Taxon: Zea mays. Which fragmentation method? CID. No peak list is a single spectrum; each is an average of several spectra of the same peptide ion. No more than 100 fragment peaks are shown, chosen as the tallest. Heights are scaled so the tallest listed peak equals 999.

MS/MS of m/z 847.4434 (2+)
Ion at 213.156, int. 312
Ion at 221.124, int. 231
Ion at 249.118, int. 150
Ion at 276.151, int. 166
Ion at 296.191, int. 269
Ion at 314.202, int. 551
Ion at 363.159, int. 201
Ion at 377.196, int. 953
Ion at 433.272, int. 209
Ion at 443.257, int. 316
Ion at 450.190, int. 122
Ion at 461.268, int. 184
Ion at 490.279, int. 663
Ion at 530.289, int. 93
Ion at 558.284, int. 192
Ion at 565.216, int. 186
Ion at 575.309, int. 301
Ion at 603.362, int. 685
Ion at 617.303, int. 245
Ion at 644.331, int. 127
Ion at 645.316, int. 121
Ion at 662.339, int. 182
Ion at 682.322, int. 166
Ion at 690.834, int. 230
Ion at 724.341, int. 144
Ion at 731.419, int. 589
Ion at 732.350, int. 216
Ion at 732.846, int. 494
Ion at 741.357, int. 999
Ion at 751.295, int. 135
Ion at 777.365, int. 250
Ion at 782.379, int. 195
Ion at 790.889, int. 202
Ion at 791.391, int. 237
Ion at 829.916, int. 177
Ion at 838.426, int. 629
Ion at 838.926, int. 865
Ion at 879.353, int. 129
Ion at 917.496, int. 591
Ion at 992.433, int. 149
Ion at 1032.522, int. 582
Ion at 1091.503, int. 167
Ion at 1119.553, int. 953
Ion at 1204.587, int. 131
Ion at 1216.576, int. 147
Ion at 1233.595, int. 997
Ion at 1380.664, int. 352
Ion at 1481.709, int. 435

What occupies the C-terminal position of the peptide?
Lysine, symbol K.

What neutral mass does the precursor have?
1692.872 Da, from (m/z − 1.00728) × 2.

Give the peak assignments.
y12^2 = 741.36; y10 = 1233.60; y3 = 377.20; y9 = 1119.55; precursor-NH3^2 = 838.93; y5 = 603.36; y4 = 490.28; precursor-H2O^2 = 838.43; y7 = 917.50; y6 = 731.42; y8 = 1032.52; b3 = 314.20; y12-NH3^2 = 732.85; y12 = 1481.71; y11 = 1380.66; b4-H2O = 443.26; b2 = 213.16; b5 = 575.31; b3-H2O = 296.19; b7 = 777.37; y10^2 = 617.30; y13^2 M+1 = 791.39; internal TF-CO = 221.12; y11^2 = 690.83; y12-H2O^2 = 732.35; a4 = 433.27; y13^2 = 790.89; internal TFN = 363.16; y13-NH3^2 = 782.38; b5-NH3 = 558.28; b4 = 461.27; b6 = 662.34; b9 = 1091.50; y2 = 276.15; y11-NH3^2 = 682.32; internal TF = 249.12; y10-NH3 = 1216.58; b10 = 1204.59; b6-H2O = 644.33; internal TFNS = 450.19; b6-NH3 = 645.32

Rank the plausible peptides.
#1 IVTFNSDWQLLTEK: secure, 99%

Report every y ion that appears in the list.
y2, y3, y4, y5, y6, y7, y8, y9, y10, y11, y12 and y13.

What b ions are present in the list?
b2, b3, b4, b5, b6, b7, b9 and b10.